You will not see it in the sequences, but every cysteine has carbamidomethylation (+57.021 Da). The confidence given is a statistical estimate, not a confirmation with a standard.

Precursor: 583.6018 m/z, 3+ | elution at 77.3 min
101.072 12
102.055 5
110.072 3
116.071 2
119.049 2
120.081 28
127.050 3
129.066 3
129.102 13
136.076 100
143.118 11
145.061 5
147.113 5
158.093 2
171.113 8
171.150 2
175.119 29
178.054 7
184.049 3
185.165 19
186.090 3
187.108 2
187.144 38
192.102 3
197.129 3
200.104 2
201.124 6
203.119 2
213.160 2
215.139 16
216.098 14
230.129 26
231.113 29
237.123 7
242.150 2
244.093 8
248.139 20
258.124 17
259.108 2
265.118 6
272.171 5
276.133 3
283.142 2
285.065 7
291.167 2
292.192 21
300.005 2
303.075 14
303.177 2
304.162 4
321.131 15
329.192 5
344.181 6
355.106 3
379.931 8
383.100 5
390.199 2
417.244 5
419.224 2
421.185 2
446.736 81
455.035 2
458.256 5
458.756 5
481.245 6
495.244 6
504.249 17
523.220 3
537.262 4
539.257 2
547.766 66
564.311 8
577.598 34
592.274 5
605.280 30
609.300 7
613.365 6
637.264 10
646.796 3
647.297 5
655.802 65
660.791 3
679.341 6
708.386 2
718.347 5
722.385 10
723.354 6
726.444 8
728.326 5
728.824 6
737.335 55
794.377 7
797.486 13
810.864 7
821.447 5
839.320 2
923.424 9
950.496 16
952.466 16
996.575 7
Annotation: y1+ +R at 175.119, y2+ +E at 304.162, y3+ +I at 417.244, y4+ +F at 564.311, y5+ +D at 679.341, y7++ +GR at 446.736, y8++ +N(+0.98) at 504.249, y9++ +S at 547.766, y10++ +D at 605.280, y11++ +T at 655.802, y12++ +Y at 737.335, y13++ +F at 810.864, b2+ +QF at 276.133, y1-NH3+ at 158.093, y8-H2O++ at 495.244, y9-NH3++ at 539.257, y11-H2O++ at 646.796, y11-NH3++ at 647.297, y12-H2O++ at 728.326, y12-NH3++ at 728.824, b2-H2O+ at 258.124, b2-NH3+ at 259.108, b3-H2O+ at 421.185, b4-NH3+ at 523.220, b5-H2O+ at 637.264, b7-H2O+ at 839.320, a1+ at 101.072, a2+ at 248.139, precursor-H2O+++ at 577.598, internal-YT-CO at 237.123, internal-YT at 265.118, internal-FIE at 390.199, Imm-E at 102.055, Imm-F at 120.081, Imm-Y at 136.076
Peptide call: QFYTDSN(+0.98)GRDFIER (prob. 0.99)
Matched intensity: 57%; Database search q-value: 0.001; From protein: Alpha-mannosidase (RchiOBHm_Chr7g0188771, A0A2P6P4J9); Position in protein: 740-753; Neutral mass: 1747.784 Da; Residues whose order the peaks leave open: G8-R9

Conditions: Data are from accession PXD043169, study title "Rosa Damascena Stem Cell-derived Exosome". Sample: Rosa x damascena. Proteins were digested with trypsin. Tandem mass spectra were obtained on Q Exactive.